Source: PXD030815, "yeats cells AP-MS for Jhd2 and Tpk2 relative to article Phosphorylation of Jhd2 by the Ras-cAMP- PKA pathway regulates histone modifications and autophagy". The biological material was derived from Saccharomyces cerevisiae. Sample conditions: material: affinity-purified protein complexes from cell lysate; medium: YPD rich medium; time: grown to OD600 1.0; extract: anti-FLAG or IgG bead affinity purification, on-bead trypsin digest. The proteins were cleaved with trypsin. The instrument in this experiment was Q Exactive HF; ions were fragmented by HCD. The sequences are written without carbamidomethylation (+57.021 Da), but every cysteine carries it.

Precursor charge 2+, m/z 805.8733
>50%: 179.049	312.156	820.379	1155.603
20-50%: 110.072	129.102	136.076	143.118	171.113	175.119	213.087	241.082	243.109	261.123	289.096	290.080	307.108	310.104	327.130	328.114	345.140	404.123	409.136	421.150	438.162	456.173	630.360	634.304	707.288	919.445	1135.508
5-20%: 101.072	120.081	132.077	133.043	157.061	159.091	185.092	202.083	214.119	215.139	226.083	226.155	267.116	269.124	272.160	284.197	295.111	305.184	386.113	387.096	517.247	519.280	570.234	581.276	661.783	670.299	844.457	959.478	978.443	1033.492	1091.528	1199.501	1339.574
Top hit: LGTPGNWDHIVNQC
Estimated confidence: 0.99
Other contenders: -
Mods: only the fixed ones
Theoretical neutral mass: 1609.7307 Da
Matched intensity: 30%
Protein match: Aspartate aminotransferase, cytoplasmic (AAT2, P23542)
Order not shown by the fragments: L1-G2, P4-H9
Interpreted peaks:
- 101.07: immonium Q
- 110.07: immonium H
- 133.04: immonium C(cam)
- 143.12: a2
- 159.09: immonium W
- 171.11: b2
- 179.05: y1
- 269.12: internal PGN
- 272.16: b3
- 289.10: y2-H2O
- 290.08: y2-NH3
- 307.11: y2
- 404.12: y3-NH3
- 421.15: y3
- 570.23: internal PGNWD
- 661.78: y11-NH3++
- 670.30: y11++
- 707.29: internal PGNWDH
- 978.44: b9
- 1091.53: b10